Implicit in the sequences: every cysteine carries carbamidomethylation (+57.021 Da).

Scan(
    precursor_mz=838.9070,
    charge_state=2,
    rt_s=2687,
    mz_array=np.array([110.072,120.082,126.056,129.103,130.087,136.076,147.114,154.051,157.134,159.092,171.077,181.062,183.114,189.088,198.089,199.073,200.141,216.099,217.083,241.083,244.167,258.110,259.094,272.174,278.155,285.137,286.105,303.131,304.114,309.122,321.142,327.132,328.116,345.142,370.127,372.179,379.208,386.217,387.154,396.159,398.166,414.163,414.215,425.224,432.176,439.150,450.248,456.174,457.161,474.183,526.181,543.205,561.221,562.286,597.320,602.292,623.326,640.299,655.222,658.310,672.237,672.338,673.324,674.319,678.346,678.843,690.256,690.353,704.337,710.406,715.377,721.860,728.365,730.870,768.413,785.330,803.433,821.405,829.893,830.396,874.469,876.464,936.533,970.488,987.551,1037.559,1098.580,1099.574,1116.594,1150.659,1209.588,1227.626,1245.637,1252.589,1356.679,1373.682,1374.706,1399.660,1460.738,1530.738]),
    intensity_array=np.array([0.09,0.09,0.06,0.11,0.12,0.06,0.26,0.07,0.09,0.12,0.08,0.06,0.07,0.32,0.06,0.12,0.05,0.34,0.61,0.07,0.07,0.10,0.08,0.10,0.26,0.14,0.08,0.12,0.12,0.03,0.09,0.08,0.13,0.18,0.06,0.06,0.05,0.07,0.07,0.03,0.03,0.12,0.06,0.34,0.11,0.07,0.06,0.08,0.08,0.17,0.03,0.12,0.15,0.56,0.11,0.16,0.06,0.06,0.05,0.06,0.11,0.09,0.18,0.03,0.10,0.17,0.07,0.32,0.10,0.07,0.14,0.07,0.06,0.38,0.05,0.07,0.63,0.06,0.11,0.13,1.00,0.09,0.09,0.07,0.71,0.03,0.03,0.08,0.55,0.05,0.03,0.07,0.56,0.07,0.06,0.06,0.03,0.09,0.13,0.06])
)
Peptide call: SESQEELALQHFMK (very high, 99%)
Modifications: none | Formula: C72H113N19O25S | Calculated monoisotopic mass: 1675.7876 Da | Error: +7.1 ppm | Share of listed intensity explained: 74% | Protein: TNF receptor-associated factor 1 (TRAF1, Q13077) | Residues: 170-183 | Stretches of unproven order: S1-E2, L9-Q10
Peak labels:
874.47  y(7)
987.55  y(8)
803.43  y(6)
217.08  b(2)
562.29  y(4)
1245.64  y(10)
1116.59  y(9)
730.87  y(12) 2+
425.22  y(3)
216.10  int. SQ
189.09  a(2)
278.16  y(2)
147.11  y(1)
673.32  y(5)-NH3
345.14  int. ESQ
678.84  y(11)-NH3 2+
474.18  int. ESQE
561.22  b(5)
285.14  int. HF
830.40  p-NH3 2+
1460.74  y(12)
414.16  b(4)-H2O
199.07  b(2)-H2O
543.21  b(5)-H2O
304.11  b(3)
130.09  y(1)-NH3
129.10  y(1)-H2O
829.89  p-H2O 2+
432.18  b(4)
258.11  int. QE
678.35  y(11)-H2O 2+
120.08  F immonium
110.07  H immonium
1399.66  b(12)
1099.57  y(9)-NH3
327.13  int. ESQ-H2O
259.09  int. EE
286.11  b(3)-H2O
690.26  b(6)
721.86  y(12)-H2O 2+
785.33  b(7)-H2O
241.08  int. EE-H2O
1252.59  b(11)
387.15  int. QEE
1227.63  y(10)-H2O
198.09  int. SQ-H2O
372.18  int. EEL
1356.68  y(11)-NH3
450.25  int. ALQH
623.33  y(10) 2+
379.21  int. LQH
1098.58  y(9)-H2O

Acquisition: Organism of origin: Homo sapiens. Ion dissociation was performed by HCD.